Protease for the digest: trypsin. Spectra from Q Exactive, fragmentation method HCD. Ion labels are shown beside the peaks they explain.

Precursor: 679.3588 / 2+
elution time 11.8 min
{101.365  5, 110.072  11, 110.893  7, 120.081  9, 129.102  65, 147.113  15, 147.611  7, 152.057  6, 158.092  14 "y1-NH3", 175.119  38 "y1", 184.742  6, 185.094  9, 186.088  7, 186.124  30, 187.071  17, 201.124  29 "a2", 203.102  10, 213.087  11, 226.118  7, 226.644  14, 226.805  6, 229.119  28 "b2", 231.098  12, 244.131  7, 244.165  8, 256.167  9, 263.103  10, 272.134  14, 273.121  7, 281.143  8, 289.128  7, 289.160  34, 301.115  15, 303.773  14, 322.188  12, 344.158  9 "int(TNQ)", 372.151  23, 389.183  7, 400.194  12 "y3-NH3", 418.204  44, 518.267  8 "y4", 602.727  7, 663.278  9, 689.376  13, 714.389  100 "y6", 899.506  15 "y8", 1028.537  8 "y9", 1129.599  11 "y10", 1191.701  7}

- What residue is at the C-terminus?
  Arginine [R].

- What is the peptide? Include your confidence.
  VETEGKPVTNQR, confident, 98%

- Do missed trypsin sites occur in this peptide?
  It has none.

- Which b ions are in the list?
  b2.

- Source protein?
  Bleomycin hydrolase (Dmel\CG1440, X2JEJ0), residues 154 to 165.